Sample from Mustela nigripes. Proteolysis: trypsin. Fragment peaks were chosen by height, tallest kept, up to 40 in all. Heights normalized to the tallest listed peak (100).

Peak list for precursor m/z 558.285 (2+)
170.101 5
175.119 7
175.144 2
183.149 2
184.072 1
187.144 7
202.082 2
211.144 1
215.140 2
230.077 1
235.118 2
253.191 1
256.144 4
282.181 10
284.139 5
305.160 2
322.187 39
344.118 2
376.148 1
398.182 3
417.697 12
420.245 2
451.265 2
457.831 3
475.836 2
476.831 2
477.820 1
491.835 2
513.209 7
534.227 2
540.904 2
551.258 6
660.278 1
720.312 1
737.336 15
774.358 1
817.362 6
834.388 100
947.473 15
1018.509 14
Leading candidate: PALPWNDFR
ID confidence: very high
Competing matches: none
Molecular formula: C53H74N14O13; Calculated monoisotopic mass: 1114.5560 Da; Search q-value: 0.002; Order not shown by the fragments: N6-D7
Interpreted peaks:
  834.39 y6
  322.19 y2
  737.34 y5
  947.47 y7
  1018.51 y8
  417.70 y6++
  282.18 b3
  513.21 PWND internal
  175.12 y1
  817.36 y6-NH3
  551.26 y4
  284.14 PW internal
  256.14 PW-CO internal
  398.18 PWN internal
  305.16 y2-NH3
  534.23 y4-NH3
  183.15 LP-CO internal
  202.08 ND-CO internal
  230.08 ND internal
  211.14 LP internal
  660.28 PWNDF internal
  720.31 y5-NH3